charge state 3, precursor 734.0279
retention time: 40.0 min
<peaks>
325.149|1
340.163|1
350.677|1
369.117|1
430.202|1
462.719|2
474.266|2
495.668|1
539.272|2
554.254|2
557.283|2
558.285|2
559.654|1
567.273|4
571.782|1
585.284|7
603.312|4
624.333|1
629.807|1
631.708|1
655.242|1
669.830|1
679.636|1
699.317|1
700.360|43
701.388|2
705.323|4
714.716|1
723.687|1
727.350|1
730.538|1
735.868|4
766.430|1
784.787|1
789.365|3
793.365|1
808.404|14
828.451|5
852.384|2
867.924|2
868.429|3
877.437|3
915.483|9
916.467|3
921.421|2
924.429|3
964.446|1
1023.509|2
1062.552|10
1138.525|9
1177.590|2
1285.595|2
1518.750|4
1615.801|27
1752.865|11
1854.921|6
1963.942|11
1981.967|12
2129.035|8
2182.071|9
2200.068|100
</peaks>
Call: AFQTHPNQVDFSKPEEAVR
Certainty: 0.99
Modified residues: none | Calculated mass: 2199.0709 Da | Mass error: -4.1 ppm | Explained intensity: 78% | Protein match: Plasminogen activator inhibitor 1 (serpine1, A0A8C9YI83)
What each peak is:
2200.068 prec
700.360 y6
1615.801 y14
808.404 y14^2+
1981.967 y17
1752.865 y15
1963.942 y17-18
1062.552 y9
1138.525 b10
915.483 y8
2129.035 y18
828.451 y7
1518.750 y13
603.312 y5
924.429 b8
868.429 y15-17^2+
554.254 int. PNQVD
1177.590 y10
474.266 y4
867.924 y15-18^2+
462.719 b8^2+
1285.595 b11
1023.509 b9
340.163 int. PNQ
430.202 b4-18

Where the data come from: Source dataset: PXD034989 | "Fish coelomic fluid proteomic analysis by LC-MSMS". Cleavage enzyme: trypsin. Acquisition instrument: timsTOF Pro.